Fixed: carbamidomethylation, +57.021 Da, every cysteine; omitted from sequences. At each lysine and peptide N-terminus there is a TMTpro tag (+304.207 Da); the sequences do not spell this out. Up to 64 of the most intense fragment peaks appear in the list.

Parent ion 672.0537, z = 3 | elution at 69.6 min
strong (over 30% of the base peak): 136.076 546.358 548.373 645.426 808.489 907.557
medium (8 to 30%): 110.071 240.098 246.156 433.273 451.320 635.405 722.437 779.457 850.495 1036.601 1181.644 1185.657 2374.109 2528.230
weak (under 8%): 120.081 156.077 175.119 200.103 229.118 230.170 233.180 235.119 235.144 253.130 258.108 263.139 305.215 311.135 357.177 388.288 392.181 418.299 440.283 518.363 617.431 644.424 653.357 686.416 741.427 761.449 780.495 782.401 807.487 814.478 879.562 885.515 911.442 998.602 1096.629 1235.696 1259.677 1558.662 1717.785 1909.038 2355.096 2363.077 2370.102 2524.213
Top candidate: QLVYVEQAGSSPK
Confidence: confident, 99%
Modified residues: only the fixed ones | Theoretical neutral mass: 2013.1392 Da | Bond coverage: 12 of 12 | Organism: Rattus norvegicus | Precursor neutral mass: 2013.139 Da | Order taken from the database: none
Fragment matches:
mz,ion
136.076,immonium Y
200.103,internal QA
229.118,internal VE
235.144,internal VY-CO
240.098,internal EQ-H2O
258.108,internal EQ
263.139,internal VY
305.215,cleaved tag
357.177,internal VEQ
392.181,internal YVE
433.273,b1
451.320,y1
518.363,a2
546.358,b2
548.373,y2
617.431,a3
635.405,y3
645.426,b3
722.437,y4
761.449,y5-H2O
779.457,y5
780.495,a4
808.489,b4
850.495,y6
879.562,a5
907.557,b5
1036.601,b6
1235.696,b8

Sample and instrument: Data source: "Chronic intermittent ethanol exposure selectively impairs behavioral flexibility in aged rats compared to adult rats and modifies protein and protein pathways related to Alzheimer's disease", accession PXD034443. In terms of species, the sample is from Rattus norvegicus. Recorded for this sample: material: hippocampus; time: young adult (8 weeks old at start); tmt mix: ethanol gavage and water gavage rats; fraction: 6. The proteins were cleaved with trypsin. For these measurements the instrument was Q Exactive HF.